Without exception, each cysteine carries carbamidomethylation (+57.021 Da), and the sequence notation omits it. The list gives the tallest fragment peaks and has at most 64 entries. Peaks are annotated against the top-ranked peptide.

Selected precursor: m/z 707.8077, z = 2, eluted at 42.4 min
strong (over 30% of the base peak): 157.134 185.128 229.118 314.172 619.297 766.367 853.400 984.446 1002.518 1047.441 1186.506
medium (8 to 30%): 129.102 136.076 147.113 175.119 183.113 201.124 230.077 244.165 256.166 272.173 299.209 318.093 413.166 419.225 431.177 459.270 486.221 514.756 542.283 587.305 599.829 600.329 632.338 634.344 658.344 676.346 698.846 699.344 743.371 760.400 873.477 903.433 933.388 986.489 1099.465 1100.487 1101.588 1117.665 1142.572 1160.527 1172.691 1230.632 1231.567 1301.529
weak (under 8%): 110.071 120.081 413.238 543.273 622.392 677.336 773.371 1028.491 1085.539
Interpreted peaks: 175.119 -> y1 +R; 459.270 -> y4 +ANV; 619.297 -> y5 +C; 766.367 -> y6 +F; 853.400 -> y7 +S; 984.446 -> y8 +M; 1099.465 -> y9 +D; 1186.506 -> y10 +S; 1301.529 -> y11 +D; 229.118 -> b2 +LD; 431.177 -> b4 +SD; 413.166 -> b4-H2O; 201.124 -> a2; 318.093 -> internal DSD; 120.081 -> imm. F
Call: LDSDMSFCANVR [firm, 99%]
Modifications: only the fixed ones
Elemental formula: C57H91N17O21S2
Mass error: -0.6 ppm
Observed mass: 1413.601 Da
Order not fixed by the main ion series: A9-V11
Likely interfering peptide: ALEVELQNVGQSK [z=2] - 147.113 -> y1; 185.128 -> b2; 314.172 -> b3; 413.238 -> b4; 419.225 -> y4; 542.283 -> b5; 632.338 -> y6; 760.400 -> y7; 873.477 -> y8; 1002.518 -> y9; 1101.588 -> y10; 1230.632 -> y11

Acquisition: organism=Mus musculus. Recorded for this sample: material: primary myoblasts; genotype: floxed control (Tnf flox); time: 2 days differentiation; extract: nuclear protein fraction. Digestion protease: trypsin. Run on Orbitrap Exploris 480, fragmented with HCD.